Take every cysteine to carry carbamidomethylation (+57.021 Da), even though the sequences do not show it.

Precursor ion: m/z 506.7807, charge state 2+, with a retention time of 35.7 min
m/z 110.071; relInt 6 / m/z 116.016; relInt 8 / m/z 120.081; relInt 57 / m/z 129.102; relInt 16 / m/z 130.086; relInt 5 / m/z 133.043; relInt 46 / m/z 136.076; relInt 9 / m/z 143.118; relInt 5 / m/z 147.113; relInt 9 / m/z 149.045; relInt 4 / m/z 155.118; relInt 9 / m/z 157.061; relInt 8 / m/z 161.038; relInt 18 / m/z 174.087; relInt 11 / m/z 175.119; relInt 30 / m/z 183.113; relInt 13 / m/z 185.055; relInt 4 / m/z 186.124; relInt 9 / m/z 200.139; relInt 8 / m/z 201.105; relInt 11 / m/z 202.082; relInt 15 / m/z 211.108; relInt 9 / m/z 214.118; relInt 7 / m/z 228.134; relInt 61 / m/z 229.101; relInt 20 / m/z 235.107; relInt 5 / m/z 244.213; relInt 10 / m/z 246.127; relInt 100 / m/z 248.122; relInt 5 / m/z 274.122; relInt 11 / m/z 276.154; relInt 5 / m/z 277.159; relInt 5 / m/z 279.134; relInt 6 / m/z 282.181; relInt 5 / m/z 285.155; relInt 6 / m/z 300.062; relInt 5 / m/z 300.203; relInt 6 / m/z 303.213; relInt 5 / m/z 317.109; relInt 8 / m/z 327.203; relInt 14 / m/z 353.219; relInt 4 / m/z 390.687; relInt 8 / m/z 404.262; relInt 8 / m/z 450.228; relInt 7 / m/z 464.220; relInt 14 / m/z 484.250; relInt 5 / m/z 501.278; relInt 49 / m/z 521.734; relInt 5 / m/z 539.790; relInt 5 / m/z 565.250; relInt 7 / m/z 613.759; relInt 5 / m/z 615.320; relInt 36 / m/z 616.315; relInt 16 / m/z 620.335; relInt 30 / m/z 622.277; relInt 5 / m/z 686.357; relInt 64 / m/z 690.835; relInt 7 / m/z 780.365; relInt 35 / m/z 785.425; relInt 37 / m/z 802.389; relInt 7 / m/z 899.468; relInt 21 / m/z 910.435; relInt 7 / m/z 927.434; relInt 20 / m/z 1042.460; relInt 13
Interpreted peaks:
ion	m/z
y1	175.119
y5	501.278
y6	615.320
y7	686.357
y8	785.425
y9	899.468
b2	228.134
b3	327.203
y5-NH3	484.250
b2-NH3	211.108
a2	200.139
int. NVA	285.155
Sequence: INVANPATGR
Estimated confidence: high
Theoretical neutral mass: 1011.5461 Da
Measured neutral mass: 1011.547 Da
Stretches of unproven order: P6-G9
Likely interfering peptide: CINSDFCDTTKR (3+, m/z 506.22): b2 274.122, y2 303.213, y3 404.262, y5 620.335, y6 780.365, y7 927.434, y8 1042.460

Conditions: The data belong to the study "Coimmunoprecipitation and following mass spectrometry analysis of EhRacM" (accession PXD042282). The sample was taken from Entamoeba histolytica HM-1:IMSS. Sample details: strain: HM-1:IMSS; material: trophozoites; genotype: empty vector (pEhEx-HA mock); treatment: DSP crosslinking; medium: BIS medium; extract: anti-HA co-immunoprecipitation eluate. Digestion: trypsin. The mass spectrometer was Orbitrap Fusion Lumos.